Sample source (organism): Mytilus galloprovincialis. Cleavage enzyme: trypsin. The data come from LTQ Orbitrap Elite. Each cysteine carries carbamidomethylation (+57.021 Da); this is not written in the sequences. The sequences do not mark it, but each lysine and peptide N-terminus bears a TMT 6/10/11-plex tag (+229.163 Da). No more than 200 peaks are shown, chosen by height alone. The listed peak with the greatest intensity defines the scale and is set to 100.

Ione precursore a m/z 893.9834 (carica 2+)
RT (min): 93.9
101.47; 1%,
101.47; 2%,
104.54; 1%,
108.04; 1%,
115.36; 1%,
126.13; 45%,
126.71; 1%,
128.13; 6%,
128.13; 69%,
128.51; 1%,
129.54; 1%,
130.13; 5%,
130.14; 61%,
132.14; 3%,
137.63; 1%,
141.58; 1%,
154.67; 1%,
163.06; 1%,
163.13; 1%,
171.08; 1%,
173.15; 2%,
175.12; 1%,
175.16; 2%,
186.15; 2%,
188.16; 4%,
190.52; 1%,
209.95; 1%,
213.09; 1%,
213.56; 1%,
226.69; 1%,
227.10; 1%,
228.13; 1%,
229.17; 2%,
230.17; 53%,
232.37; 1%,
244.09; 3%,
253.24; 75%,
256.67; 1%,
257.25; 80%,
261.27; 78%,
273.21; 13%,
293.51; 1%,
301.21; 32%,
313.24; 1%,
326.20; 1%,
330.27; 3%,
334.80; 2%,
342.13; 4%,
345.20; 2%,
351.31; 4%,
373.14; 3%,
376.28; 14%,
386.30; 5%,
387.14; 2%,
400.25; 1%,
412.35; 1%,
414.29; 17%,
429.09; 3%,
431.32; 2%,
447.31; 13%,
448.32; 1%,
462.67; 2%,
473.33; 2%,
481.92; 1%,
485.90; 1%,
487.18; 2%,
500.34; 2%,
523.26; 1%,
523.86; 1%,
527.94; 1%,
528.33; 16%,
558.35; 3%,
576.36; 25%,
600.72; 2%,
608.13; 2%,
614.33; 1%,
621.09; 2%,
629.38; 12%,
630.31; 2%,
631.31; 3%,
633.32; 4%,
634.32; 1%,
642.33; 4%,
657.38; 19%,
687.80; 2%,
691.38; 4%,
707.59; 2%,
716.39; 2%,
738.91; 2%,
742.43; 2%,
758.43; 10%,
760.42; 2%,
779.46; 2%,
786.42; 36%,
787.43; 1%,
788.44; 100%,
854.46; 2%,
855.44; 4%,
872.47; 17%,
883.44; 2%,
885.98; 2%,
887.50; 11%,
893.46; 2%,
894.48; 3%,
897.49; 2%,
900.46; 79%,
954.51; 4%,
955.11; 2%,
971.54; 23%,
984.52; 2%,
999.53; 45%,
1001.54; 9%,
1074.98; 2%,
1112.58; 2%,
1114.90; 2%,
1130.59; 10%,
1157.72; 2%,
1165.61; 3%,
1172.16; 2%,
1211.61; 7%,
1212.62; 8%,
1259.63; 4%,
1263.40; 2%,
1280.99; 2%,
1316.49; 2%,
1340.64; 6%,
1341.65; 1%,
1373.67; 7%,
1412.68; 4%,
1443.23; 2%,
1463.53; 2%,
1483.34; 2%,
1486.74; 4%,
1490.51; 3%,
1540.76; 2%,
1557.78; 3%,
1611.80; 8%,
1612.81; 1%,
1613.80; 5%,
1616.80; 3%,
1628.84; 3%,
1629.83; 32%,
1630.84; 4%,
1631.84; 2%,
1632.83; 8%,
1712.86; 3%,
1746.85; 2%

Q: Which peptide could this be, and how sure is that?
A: ALNEENVPDEAK (confidence 0.99)

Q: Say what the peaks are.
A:
126.13	reporter
128.13	reporter
128.13	reporter
130.13	reporter
130.14	reporter
213.09	int. PD
228.13	int. LN
230.17	whole tag
244.09	int. NE
273.21	a1+
301.21	b1+
342.13	int. PDE
373.14	int. NEE
376.28	y1+
386.30	a2+
414.29	b2+
447.31	y2+
448.32	y2+ isotope
487.18	int. NEEN
500.34	a3+
528.33	b3+
558.35	y3-H2O+
576.36	y3+
629.38	a4+
630.31	y9++
657.38	b4+
691.38	y4+
758.43	a5+
786.42	b5+
787.43	b5+ isotope
788.44	y5+
872.47	a6+
883.44	b6-NH3+
887.50	y6+
900.46	b6+
971.54	a7+
984.52	y7-NH3+
999.53	b7+
1001.54	y7+
1112.58	y8-H2O+
1130.59	y8+
1211.61	b9+
1212.62	b9+ isotope
1259.63	y9+
1340.64	b10+
1341.65	b10+ isotope
1373.67	y10+

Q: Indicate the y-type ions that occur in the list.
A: y1, y2, y3, y4, y5, y6, y7, y8, y9 and y10.

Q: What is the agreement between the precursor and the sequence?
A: The calculated m/z is 893.9830, so the error is +0.5 ppm.

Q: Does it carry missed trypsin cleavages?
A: Count: 0.

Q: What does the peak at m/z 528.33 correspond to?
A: m/z: 528.33 | Ion: b3+ | Description: the first 3 residues (ALN), charge 1+